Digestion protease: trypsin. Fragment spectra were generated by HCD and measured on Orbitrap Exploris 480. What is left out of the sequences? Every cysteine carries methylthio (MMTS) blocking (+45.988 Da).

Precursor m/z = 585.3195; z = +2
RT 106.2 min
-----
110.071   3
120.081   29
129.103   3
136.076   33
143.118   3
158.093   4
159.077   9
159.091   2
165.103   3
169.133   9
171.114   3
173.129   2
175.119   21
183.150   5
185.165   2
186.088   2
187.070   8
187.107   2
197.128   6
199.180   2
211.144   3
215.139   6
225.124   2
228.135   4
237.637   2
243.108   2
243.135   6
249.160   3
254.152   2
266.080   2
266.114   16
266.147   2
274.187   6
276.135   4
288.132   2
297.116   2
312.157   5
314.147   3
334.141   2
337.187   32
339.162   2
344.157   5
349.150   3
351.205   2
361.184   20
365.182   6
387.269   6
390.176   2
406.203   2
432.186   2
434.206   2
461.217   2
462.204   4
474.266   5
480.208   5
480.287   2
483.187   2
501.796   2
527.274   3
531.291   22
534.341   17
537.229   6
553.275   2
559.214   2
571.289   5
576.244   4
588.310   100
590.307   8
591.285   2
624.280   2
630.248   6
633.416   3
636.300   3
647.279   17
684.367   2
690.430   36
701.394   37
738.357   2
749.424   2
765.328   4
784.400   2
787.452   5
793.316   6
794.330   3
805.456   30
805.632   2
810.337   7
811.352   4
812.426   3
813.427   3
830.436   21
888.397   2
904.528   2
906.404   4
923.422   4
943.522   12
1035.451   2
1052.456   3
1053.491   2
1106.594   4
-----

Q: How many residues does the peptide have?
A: The peptide is 11 residues long.

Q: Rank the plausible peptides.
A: [-17.0265]-QGPVDGVFLVR
Chance of being right: 0.99
Competing matches: none found

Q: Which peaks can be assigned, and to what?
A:
| m/z | ion |
|---|---|
| 120.08 | immonium F |
| 158.09 | y1-NH3 |
| 175.12 | y1 |
| 254.15 | internal GPV |
| 266.11 | b3 |
| 274.19 | y2 |
| 312.16 | internal PVD |
| 337.19 | a4 |
| 365.18 | b4 |
| 387.27 | y3 |
| 480.21 | b5 |
| 534.34 | y4 |
| 537.23 | b6 |
| 636.30 | b7 |
| 690.43 | y6 |
| 787.45 | y7-H2O |
| 805.46 | y7 |
| 904.53 | y8 |

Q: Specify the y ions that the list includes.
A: y1, y2, y3, y4, y6, y7 and y8.

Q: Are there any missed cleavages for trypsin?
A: Missed cleavages: none.

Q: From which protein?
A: Growth factor receptor-bound protein 14 (Grb14, O88900), residues 454 to 464.